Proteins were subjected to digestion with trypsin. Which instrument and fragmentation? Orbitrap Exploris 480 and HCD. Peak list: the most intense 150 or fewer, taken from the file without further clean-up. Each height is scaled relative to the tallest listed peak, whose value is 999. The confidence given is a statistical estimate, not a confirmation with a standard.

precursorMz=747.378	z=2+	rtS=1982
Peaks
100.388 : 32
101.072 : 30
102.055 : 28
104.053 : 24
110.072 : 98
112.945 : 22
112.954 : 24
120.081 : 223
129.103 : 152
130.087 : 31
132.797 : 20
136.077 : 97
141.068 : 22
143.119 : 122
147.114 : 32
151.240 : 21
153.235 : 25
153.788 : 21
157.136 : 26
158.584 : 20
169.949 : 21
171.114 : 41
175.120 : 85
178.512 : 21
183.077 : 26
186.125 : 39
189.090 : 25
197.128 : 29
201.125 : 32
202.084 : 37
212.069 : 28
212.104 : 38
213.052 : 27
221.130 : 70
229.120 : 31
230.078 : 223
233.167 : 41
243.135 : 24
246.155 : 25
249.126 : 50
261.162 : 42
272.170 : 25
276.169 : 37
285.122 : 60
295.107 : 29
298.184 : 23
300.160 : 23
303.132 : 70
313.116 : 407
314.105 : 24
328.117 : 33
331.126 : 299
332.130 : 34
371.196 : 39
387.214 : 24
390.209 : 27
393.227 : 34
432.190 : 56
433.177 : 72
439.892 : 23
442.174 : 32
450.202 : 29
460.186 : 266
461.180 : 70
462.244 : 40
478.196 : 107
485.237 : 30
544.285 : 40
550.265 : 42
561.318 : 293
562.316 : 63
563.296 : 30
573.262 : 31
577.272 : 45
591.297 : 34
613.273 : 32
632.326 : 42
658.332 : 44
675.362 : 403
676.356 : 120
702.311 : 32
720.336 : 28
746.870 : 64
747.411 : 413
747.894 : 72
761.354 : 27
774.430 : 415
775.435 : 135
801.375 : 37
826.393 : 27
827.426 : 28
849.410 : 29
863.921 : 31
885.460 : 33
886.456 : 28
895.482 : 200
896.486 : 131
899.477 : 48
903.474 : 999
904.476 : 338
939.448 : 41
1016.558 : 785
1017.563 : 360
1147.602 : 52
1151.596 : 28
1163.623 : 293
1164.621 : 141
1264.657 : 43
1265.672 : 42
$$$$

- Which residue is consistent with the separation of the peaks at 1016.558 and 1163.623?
  A difference of 147.065 is observed; it matches phenylalanine (F), residue mass 147.068.

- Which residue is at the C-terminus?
  Residue: arginine (R).

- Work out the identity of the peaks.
  175.120  y1
246.155  y2
393.227  y3
561.318  y5
675.362  y6
774.430  y7
903.474  y8
1016.558  y9
1163.623  y10
230.078  b2
331.126  b3
478.196  b4
658.332  y6-NH3
885.460  y8-H2O
212.069  b2-H2O
213.052  b2-NH3
313.116  b3-H2O
460.186  b4-H2O
702.311  b6-H2O
801.375  b7-H2O
202.084  a2
303.132  a3
450.202  a4
201.125  internal EV-CO
212.104  internal NP
221.130  internal TF-CO
229.120  internal EV
233.167  internal FI-CO
243.135  internal IE
249.126  internal TF
261.162  internal FI
102.055  E immonium
120.081  F immonium
332.130  b3 13C
562.316  y5 13C
775.435  y7 13C
886.456  y8-H2O 13C
904.476  y8 13C
1017.563  y9 13C
1164.621  y10 13C

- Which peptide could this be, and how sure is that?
  DNTFIEVNPAFAR
Reliability: 0.99

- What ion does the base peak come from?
  Ion: y8. m/z: 903.474. Corresponds to the last 8 residues (EVNPAFAR), charge 1+.